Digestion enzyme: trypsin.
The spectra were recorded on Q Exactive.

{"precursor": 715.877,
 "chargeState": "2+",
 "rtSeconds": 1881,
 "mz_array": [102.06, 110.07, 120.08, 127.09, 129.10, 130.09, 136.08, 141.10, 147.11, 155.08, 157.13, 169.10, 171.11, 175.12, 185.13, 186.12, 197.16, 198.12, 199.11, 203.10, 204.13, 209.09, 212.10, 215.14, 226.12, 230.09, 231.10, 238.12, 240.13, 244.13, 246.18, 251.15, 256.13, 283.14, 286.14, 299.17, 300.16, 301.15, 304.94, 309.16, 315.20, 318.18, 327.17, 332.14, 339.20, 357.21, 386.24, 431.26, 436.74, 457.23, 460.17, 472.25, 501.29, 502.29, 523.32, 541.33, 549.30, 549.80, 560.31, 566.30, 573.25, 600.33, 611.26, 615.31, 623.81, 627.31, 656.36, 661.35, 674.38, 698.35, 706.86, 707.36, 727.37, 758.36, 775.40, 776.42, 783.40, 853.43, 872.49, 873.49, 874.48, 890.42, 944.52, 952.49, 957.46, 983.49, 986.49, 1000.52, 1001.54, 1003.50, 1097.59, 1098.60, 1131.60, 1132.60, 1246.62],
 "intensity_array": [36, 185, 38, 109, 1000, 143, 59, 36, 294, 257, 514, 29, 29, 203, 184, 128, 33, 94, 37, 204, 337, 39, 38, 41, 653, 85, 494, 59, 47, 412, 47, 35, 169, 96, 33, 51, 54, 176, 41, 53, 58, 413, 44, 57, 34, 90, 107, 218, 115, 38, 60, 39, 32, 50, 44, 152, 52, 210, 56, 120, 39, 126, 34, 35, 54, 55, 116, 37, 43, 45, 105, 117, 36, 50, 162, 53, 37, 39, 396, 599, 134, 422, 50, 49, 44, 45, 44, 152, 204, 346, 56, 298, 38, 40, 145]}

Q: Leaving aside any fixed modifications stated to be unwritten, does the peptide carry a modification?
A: No.

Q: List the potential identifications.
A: {"AIDKLDNTEINGK": "very strong"}

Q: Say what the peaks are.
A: 102.06 [imm(E)], 129.10 [y1-18], 130.09 [y1-17], 147.11 [y1], 157.13 [a2], 185.13 [b2], 186.12 [y2-18], 204.13 [y2], 300.16 [b3], 301.15 [y3-17], 318.18 [y3], 357.21 [int(IDK)], 431.26 [y4], 460.17 [int(DNTE)], 523.32 [b5-18], 541.33 [b5], 560.31 [y5], 566.30 [y10^2+], 615.31 [y11-17^2+], 623.81 [y11^2+], 656.36 [b6], 661.35 [y6], 707.36 [prec-17^2+], 758.36 [y7-17], 853.43 [b8-18], 890.42 [y8], 986.49 [y9-17], 1003.50 [y9], 1131.60 [y10], 1132.60 [y10 M+1], 1246.62 [y11]

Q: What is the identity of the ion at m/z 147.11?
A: m/z 147.11 is due to y1, that is, the last residue (K), charge 1+.